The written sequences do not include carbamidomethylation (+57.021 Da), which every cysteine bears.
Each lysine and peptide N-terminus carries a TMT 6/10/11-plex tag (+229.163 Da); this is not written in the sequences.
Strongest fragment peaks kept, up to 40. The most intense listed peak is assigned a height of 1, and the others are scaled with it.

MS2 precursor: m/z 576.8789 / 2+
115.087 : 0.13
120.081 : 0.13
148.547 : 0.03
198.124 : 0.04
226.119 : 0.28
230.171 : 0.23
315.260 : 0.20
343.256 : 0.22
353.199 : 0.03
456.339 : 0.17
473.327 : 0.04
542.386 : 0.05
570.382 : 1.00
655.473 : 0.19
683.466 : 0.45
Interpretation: LLNIPQLL
Confidence in the match: 80%
Other possibilities: ILNIPQIL, 10%
The I/L forms fit the peaks equally well.
Neutral mass: 1151.743 Da
Fragment ions under the best match: {"198.12": "int PQ-CO", "226.12": "int PQ", "230.17": "whole tag", "315.26": "a(1)", "343.26": "b(1)", "456.34": "b(2)", "542.39": "a(3)", "570.38": "b(3)", "655.47": "a(4)", "683.47": "b(4)"}

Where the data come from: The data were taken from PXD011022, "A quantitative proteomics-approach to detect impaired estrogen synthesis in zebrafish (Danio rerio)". This sample is of Danio rerio origin. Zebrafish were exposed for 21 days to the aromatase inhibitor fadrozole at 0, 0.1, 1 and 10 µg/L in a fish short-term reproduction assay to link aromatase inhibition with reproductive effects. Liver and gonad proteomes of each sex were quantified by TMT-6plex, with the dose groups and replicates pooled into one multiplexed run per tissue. Digestion was done with trypsin. Instrument of acquisition: Q Exactive.